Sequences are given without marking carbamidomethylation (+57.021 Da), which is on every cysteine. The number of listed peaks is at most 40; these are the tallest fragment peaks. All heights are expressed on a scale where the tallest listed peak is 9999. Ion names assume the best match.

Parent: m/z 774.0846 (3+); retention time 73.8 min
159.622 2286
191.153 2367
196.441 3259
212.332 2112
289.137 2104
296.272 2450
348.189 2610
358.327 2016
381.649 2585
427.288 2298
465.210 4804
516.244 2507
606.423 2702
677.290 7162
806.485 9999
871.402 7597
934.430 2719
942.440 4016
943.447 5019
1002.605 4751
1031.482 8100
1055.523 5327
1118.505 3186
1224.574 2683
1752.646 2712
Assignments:
- 465.21: y4
- 677.29: y6 +PD
- 934.43: y9 +GSL
- 1031.48: y10 +P
- 516.24: y10(2+)
- 1118.51: y11 +S
- 806.49: b8
- 1002.61: b10 +PV
Plausible peptides:
1. LATRPPVAPVLSSPGSLPDCGTK | 0.90
Calculated mass: 2319.2257 Da
Precursor mass error: +2.7 ppm
Share of listed intensity explained: 44%
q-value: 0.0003
Protein match: Ring finger protein 31 (RNF31, A0A671YEL0)
Location: 411-433
Observed mass: 2319.232 Da
Order taken from the database: L1-A8, P9-V10, L11-S12, G15-L17, P18-D19, C20-K23

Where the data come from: Biological source: Sparus aurata. Experimental condition: material: skin mucus; treatment: hypoxia. Proteins were proteolysed with trypsin. Instrument = Q Exactive.